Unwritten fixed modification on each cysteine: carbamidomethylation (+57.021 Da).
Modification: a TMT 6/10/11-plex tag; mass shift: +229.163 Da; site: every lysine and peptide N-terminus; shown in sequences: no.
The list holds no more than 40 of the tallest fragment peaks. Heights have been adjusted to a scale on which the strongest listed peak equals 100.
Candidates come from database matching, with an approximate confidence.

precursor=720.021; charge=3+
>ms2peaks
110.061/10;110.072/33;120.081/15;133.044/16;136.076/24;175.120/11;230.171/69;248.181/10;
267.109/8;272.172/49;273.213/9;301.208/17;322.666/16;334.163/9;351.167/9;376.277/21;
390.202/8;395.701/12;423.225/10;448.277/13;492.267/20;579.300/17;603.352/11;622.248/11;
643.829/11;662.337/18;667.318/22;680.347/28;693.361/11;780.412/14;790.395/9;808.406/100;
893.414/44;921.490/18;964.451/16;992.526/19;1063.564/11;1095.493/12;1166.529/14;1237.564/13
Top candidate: FN(deam)STQIAAMAPEHEEPR
Conf.: 99%
Modified residues: deamidation on N2
Bonds covered: 12 of 16
Source protein: Glucoside xylosyltransferase 1 (Gxylt1, Q3UHH8)
Position in protein: 200-216
Protein's organism: Mus musculus
Measured neutral mass: 2157.041 Da
Order not fixed by the main ion series: F1-N2, P11-E12, H13-E15
Peak assignments: 110.07 (imm(H)) | 120.08 (imm(F)) | 175.12 (y1) | 230.17 (cleaved tag) | 267.11 (int(EH)) | 272.17 (y2) | 334.16 (y5++) | 492.27 (b2) | 579.30 (b3) | 622.25 (int(PEHEE)) | 662.34 (b4-H2O) | 667.32 (y5) | 680.35 (b4) | 780.41 (a5) | 808.41 (b5) | 893.41 (y7) | 921.49 (b6) | 964.45 (y8) | 992.53 (b7) | 1063.56 (b8) | 1095.49 (y9) | 1166.53 (y10) | 1237.56 (y11)

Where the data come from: The sample comes from Mus musculus. Experimental condition: strain: C57BL/6J; material: pancreatic islets.